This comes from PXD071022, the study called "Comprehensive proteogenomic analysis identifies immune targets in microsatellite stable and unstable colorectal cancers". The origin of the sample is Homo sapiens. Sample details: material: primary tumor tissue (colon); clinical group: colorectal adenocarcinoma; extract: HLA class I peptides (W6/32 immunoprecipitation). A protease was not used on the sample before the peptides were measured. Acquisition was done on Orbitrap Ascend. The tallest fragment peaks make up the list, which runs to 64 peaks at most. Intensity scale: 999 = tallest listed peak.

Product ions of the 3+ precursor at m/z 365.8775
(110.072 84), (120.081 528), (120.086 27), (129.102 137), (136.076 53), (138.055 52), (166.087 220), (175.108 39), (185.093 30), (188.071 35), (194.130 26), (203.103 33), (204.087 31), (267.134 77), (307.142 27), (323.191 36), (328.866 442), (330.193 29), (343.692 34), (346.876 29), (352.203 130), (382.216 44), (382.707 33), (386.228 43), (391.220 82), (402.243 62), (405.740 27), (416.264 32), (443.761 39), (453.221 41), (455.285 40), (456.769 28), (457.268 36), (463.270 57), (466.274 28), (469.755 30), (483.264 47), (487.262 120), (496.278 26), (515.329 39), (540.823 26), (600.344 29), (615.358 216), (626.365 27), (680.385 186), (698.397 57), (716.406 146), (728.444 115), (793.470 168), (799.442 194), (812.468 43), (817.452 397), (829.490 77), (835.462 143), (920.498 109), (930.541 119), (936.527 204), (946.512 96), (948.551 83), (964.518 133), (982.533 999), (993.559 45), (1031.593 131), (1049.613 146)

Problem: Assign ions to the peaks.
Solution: 166.087 (y1), 267.134 (y2), 496.278 (y4), 982.533 (y8), 600.344 (b5), 728.444 (b6), 829.490 (b7), 930.541 (b8), 964.518 (y8-H2O), 812.468 (b7-NH3), 456.769 (b8-H2O++), 487.262 (internal-SRKD), 120.081 (imm(F))

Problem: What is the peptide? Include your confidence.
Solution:
* LSRKDKTTF (confident, 98%)

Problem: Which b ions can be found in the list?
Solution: b5, b6, b7 and b8.